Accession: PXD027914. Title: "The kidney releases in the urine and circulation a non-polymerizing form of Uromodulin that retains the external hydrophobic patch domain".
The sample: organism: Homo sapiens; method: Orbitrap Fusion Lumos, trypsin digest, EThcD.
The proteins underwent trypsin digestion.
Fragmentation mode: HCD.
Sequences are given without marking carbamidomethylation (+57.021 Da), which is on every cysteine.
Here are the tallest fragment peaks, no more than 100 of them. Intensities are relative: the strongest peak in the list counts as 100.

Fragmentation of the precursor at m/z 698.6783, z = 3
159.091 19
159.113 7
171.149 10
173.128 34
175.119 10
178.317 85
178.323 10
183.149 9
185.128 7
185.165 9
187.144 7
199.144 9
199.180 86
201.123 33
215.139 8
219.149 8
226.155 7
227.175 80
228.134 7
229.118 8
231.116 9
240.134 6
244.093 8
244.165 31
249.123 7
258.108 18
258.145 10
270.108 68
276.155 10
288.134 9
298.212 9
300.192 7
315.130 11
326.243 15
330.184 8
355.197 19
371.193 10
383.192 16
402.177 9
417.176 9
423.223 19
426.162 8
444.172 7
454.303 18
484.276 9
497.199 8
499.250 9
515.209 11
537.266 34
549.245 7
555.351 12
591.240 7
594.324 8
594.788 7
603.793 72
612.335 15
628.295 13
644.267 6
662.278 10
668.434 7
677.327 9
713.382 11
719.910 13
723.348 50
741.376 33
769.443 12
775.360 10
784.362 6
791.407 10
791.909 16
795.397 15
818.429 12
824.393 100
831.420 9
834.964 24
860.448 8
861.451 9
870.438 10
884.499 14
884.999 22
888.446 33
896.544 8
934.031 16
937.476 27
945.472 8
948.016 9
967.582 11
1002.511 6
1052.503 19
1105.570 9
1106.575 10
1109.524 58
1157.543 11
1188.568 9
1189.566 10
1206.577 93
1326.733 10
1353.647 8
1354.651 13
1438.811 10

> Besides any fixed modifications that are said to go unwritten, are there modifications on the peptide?
Modifications to report: none.

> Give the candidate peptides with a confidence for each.
LLAGEGAEFPGDITWNFEK, very high

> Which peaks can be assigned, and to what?
y6 = 824.393; y10 = 1206.577; a2 = 199.180; b2 = 227.175; y10++ = 603.793; PGD internal = 270.108; y9 = 1109.524; y5 = 723.348; y4 = 537.266; b9 = 888.446; b8 = 741.376; DI-CO internal = 201.123; y7 = 937.476; y8 = 1052.503; y3 = 423.223; imm. W = 159.091; AGE internal = 258.108; PGDI internal = 383.192; b7 = 612.335; y11 iso1 = 1354.651; a8 = 713.382; b12 = 1157.543; AGEG internal = 315.130; y2 = 276.155; LAGE internal = 371.193; b9-H2O = 870.438; y2-H2O = 258.145; y10-H2O iso1 = 1189.566; FPGD internal = 417.176; TW internal = 288.134; y11++ = 677.327; y10-H2O = 1188.568; b5 = 484.276; b3 = 298.212; TWN internal = 402.177; a9 iso1 = 861.451; y11 = 1353.647; b7-H2O = 594.324; IT internal = 215.139; DI internal = 229.118; a9 = 860.448; GEG internal = 244.093; LA internal = 185.128; TWNF internal = 549.245; IT-CO internal = 187.144; y10-H2O++ = 594.788

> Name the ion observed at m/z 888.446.
The ion observed at m/z 888.446 is b9. It represents the first 9 residues (LLAGEGAEF), charge 1+.